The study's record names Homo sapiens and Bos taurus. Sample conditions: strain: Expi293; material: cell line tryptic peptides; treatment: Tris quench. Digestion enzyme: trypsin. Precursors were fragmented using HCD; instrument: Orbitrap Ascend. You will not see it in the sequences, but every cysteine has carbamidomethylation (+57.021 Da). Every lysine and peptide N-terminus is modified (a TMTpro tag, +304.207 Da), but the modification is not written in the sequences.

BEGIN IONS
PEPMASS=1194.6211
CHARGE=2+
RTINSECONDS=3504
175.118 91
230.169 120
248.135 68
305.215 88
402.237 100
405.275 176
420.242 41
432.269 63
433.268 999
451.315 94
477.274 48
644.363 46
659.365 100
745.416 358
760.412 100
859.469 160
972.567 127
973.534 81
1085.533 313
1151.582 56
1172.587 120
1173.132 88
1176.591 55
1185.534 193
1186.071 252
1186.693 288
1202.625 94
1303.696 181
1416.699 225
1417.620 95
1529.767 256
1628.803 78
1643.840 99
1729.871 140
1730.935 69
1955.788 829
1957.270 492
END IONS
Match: QPETVLTETPQDTIELNR, probability 99%
PTMs: only the fixed ones; Chemical formula: C96[13C]7H171N25[15N]2O37; Theoretical neutral mass: 2387.2505 Da; Bond coverage: 10 of 17; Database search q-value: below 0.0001; Order taken from the database: P2-E3, T7-T9, P10-D12, I14-E15, L16-N17
Fragment ions: [(175.118, "y(1)+ +R"), (402.237, "y(3)+ +LN"), (644.363, "y(5)+ +IE"), (745.416, "y(6)+ +T"), (1085.533, "y(9)+ +PQD"), (1416.699, "y(12)+ +TET"), (1529.767, "y(13)+ +L"), (1729.871, "y(15)+ +TV"), (433.268, "b(1)+ +Q"), (659.365, "b(3)+ +PE"), (760.412, "b(4)+ +T"), (859.469, "b(5)+ +V"), (972.567, "b(6)+ +L"), (1303.696, "b(9)+ +TET"), (1643.840, "b(12)+ +PQD"), (405.275, "a(1)+"), (305.215, "cleaved tag")]